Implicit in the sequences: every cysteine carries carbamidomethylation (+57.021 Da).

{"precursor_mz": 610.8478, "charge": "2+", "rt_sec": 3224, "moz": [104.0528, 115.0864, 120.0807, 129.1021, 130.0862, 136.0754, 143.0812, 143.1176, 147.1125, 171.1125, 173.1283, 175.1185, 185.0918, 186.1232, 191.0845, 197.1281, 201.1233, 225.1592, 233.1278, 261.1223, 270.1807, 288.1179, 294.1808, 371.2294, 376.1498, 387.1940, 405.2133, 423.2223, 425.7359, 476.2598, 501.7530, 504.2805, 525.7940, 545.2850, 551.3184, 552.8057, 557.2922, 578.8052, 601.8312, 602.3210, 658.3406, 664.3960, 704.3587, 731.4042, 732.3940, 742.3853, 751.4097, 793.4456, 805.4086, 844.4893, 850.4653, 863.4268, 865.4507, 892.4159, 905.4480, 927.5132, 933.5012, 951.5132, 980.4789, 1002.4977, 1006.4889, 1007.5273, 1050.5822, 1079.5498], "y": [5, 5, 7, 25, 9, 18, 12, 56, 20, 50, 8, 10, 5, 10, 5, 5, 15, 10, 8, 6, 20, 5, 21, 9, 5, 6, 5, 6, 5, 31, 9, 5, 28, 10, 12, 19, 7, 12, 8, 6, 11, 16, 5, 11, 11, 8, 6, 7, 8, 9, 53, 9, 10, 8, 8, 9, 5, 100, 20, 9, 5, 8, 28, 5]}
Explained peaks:
| m/z | ion |
|---|---|
| 147.1125 | y1 +K |
| 294.1808 | y2 +F |
| 423.2223 | y3 +E |
| 551.3184 | y4 +K |
| 664.3960 | y5 +I |
| 793.4456 | y6 +E |
| 850.4653 | y7 +G |
| 425.7359 | y7^2 |
| 951.5132 | y8 +T |
| 476.2598 | y8^2 |
| 1050.5822 | y9 +V |
| 525.7940 | y9^2 |
| 171.1125 | b2 +GL |
| 270.1807 | b3 +V |
| 371.2294 | b4 +T |
| 557.2922 | b6 +GE |
| 927.5132 | b9 +IKE |
| 129.1021 | y1-H2O |
| 130.0862 | y1-NH3 |
| 405.2133 | y3-H2O |
| 933.5012 | y8-H2O |
| 143.1176 | a2 |
| 173.1283 | int VT-CO |
| 201.1233 | int VT |
| 288.1179 | int TGE |
| 120.0807 | immonium F |
What it could be: {"GLVTGEIKEFK": "99%"}
Molecular formula: C56H93N13O17
Monoisotopic mass: 1219.6812 Da
Error: -0.2 ppm
Share of listed intensity explained: 63%
Backbone bonds with an ion: 9 of 10
Neutral mass: 1219.681 Da
Order not fixed by the main ion series: G1-L2
Looks chimeric with: AAVDNSYNVLR [z=2] - b2 143.0812, y1 175.1185, y6 751.4097, y7 865.4507, y8 980.4789, y9 1079.5498

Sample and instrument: Cleavage enzyme: trypsin. How were the spectra acquired? On Orbitrap Exploris 480, using HCD.